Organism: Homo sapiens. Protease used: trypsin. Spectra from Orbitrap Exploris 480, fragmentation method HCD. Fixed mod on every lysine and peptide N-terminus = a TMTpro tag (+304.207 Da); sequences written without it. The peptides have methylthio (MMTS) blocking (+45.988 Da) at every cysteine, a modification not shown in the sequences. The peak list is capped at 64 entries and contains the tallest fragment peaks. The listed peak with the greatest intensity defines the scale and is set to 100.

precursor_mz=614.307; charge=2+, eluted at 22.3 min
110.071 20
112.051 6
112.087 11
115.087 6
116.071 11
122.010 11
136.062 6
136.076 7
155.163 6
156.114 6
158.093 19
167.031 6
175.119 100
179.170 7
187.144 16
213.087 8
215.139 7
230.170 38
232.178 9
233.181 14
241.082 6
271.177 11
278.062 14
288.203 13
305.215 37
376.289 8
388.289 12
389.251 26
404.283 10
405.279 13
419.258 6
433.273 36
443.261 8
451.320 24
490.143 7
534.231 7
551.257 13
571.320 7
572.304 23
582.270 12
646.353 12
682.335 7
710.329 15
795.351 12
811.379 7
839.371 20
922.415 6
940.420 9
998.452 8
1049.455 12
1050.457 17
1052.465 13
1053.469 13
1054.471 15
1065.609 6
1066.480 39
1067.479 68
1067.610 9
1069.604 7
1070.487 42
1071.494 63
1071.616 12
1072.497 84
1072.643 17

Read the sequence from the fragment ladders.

The precursor at m/z 614.307, charge 2+, has a neutral mass of 1226.599 Da.

From the C-terminus, the y series, with water plus one proton (19.018) as its origin:
y1 175.119: +156.101 = R
y2 288.203: +113.084 = L/I
y3 389.251: +101.048 = T
y5 646.353: +257.102 = a gap consistent with A + W, or E + Q
y6 795.351: +148.998 = C(+45.99)
From the final y ion to the full peptide (MH+): 432.26 = Q with the terminal +304.21

The b-ion series, read from the N-terminus, with a start of 1.007 (one proton):
b1 433.273: +432.266 = Q with the terminal +304.21
b2 582.270: +148.997 = C(+45.99)
b3 710.329: +128.059 = Q
b4 839.371: +129.042 = E
b5 940.420: +101.049 = T
From the last b ion to the whole peptide (MH+ - H2O): 269.18 = a gap consistent with L/I + R

With a calculated mass of 1226.607 Da, QCQETIR is the matched peptide. The ladders do not distinguish L from I.

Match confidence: secure, 99%
Matched peaks: 175.119 -> y1, 288.203 -> y2, 389.251 -> y3, 646.353 -> y5, 795.351 -> y6, 433.273 -> b1, 582.270 -> b2, 710.329 -> b3, 839.371 -> b4, 940.420 -> b5, 158.093 -> y1-NH3, 271.177 -> y2-NH3, 922.415 -> b5-H2O, 405.279 -> a1, 682.335 -> a3, 811.379 -> a4, 112.087 -> R-NH3 immonium, 305.215 -> whole tag